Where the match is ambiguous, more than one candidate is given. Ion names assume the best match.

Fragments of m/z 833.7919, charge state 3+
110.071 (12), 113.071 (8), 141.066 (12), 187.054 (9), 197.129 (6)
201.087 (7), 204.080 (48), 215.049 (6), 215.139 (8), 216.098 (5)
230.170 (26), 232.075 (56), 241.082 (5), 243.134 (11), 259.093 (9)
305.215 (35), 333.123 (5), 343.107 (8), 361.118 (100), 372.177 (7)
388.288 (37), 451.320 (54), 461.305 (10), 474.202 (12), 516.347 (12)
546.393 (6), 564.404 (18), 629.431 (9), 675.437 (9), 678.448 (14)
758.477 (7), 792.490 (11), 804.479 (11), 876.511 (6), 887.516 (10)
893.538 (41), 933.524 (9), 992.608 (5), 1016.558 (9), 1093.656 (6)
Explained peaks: 451.320 = y1 +K[+304.2071], 564.404 = y2 +L, 678.448 = y3 +N, 792.490 = y4 +N, 893.538 = y5 +T, 992.608 = y6 +V, 1093.656 = y7 +T, 232.075 = b2 +C[+57.0215]A, 361.118 = b3 +E, 474.202 = b4 +L, 546.393 = y2-H2O, 876.511 = y5-NH3, 343.107 = b3-H2O, 204.080 = a2, 333.123 = a3, 201.087 = internal-AE, 215.139 = internal-EL-CO, 216.098 = internal-TN, 241.082 = internal-EE-H2O, 243.134 = internal-EL, 259.093 = internal-EE, 372.177 = internal-ELE, 675.437 = internal-ELK[+304.2071], 804.479 = internal-EELK[+304.2071], 305.215 = whole tag
Best hit: C[+57.0215]AELEEELK[+304.2071]TVTNNLK[+304.2071]
Confidence in the match: almost certain, 99%
Not ruled out: nothing close
Modifications: carbamidomethylation on C1, a TMTpro tag on K9 and a TMTpro tag on K16 | Explained intensity: 74% | Backbone bonds with an ion: 10 of 15 | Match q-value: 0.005 | From protein: Tropomyosin alpha-1 chain (TPM1, P09493) | Species: Homo sapiens | Measured neutral mass: 2498.354 Da | Order not shown by the fragments: C1-A2, E5-K9

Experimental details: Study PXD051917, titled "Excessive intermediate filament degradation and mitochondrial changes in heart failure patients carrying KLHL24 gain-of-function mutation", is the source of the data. Derived from Homo sapiens. The digesting enzyme was trypsin. Instrument: Orbitrap Exploris 480 (fragmentation by HCD).